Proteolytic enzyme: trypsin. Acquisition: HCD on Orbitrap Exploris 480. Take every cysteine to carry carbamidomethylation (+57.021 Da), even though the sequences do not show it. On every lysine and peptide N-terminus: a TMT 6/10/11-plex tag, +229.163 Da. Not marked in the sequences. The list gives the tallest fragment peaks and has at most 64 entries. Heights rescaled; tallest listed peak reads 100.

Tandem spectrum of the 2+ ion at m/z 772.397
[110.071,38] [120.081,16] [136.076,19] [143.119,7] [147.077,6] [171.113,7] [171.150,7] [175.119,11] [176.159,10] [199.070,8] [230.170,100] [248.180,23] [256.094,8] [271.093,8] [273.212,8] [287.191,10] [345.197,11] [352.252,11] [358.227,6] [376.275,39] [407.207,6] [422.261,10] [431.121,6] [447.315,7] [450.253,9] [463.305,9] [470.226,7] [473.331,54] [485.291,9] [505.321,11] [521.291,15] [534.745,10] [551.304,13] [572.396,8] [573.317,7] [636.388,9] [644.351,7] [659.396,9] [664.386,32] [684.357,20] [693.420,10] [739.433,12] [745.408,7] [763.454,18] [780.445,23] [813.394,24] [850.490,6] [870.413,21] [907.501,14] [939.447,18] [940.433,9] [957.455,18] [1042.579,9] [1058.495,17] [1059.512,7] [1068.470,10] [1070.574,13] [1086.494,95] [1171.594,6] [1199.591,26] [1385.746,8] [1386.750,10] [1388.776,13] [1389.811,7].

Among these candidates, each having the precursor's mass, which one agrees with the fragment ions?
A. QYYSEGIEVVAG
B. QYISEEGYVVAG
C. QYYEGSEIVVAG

Answer: C, QYYEGSEIVVAG. Matched b and y ions: 7 for A, 4 for B and 9 for C.

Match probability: 99%
What each peak is:
136.076 → imm(Y)
147.077 → y2
230.170 → tag ion
358.227 → b1
521.291 → b2
684.357 → b3
813.394 → b4
870.413 → b5
939.447 → b6-18
940.433 → b6-17
957.455 → b6
1058.495 → a7
1068.470 → b7-18
1086.494 → b7
1199.591 → b8